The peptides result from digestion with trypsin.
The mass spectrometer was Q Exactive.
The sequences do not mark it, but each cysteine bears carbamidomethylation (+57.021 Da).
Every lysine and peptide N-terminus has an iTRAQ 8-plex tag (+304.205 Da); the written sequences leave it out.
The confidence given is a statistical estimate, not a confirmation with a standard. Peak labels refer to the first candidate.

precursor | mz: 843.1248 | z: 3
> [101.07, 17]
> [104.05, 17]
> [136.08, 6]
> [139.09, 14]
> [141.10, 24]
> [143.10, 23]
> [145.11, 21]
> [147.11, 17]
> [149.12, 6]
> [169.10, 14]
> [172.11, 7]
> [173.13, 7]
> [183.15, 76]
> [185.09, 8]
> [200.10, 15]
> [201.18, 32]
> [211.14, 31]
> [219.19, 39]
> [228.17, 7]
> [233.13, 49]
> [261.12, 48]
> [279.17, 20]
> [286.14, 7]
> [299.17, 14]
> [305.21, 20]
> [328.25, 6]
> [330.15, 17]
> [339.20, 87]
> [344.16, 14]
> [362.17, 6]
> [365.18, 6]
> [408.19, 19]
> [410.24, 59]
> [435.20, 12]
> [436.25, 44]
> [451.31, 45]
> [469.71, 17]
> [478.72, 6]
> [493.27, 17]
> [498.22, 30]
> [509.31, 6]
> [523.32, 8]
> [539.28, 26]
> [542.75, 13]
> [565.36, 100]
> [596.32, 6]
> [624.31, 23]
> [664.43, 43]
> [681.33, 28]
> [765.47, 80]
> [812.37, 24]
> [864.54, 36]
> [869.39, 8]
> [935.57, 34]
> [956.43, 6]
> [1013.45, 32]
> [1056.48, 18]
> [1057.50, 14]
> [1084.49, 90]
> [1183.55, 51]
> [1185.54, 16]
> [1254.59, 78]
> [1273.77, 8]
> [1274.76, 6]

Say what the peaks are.
immonium Q = 101.07, immonium M = 104.05, int(AP-CO) = 141.10, int(AP) = 169.10, int(QA-CO) = 172.11, int(PI-CO) = 183.15, int(QA) = 200.10, int(PI) = 211.14, int(QAV) = 299.17, tag ion = 305.21, int(PIQ) = 339.20, int(APIQ) = 410.24, b1 = 436.25, y1 = 451.31, b2 = 493.27, int(PIQAV) = 509.31, y7-H2O 2+ = 523.32, y2 = 565.36, a3 = 596.32, b3 = 624.31, y3 = 664.43, b4 = 681.33, y4 = 765.47, b5 = 812.37, y5 = 864.54, b6 = 869.39, y6 = 935.57, b7 = 956.43, b8 = 1013.45, a9 = 1056.48, b9 = 1084.49, b10 = 1183.55, b11 = 1254.59, y9 = 1273.77

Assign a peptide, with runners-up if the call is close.
  MGMGMGSGAVAPIQAVTVNK, 0.99